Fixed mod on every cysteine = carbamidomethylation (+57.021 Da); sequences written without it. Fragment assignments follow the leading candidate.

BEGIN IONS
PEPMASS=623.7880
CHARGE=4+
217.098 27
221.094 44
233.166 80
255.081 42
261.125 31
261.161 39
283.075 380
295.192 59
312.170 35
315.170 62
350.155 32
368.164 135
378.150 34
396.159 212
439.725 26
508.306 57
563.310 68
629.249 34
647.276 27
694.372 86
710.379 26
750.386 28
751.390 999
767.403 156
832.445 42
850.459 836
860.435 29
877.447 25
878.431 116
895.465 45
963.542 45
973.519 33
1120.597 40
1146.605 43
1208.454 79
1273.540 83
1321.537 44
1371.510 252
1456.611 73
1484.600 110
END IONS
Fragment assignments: 563.310 is y5+, 710.379 is y6+, 767.403 is y7+, 895.465 is y8+, 261.125 is b2+, 629.249 is b9++, 1371.510 is b10+, 1484.600 is b11+, 877.447 is y8-H2O+, 878.431 is y8-NH3+, 439.725 is y8-NH3++, 1273.540 is b10-H3PO4+, 1456.611 is a11+
Sequence: YPYS(ph)CR(+6)SQENILQGFSTSHK(+4) - 0.30; alternatively YPYSCR(+6)S(ph)QENILQGFSTSHK(+4) - 0.30; alternatively YPY(ph)SCR(+6)SQENILQGFSTSHK(+4) - 0.25
From protein: Leucine zipper protein 1 (LUZP1, Q86V48)
Protein's organism: Homo sapiens
Neutral mass: 2491.123 Da

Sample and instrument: organism=Homo sapiens. Proteins were proteolysed with trypsin. What were the spectra measured on? Q Exactive HF-X. Charge deconvolution was applied to those fragments whose charge was readable.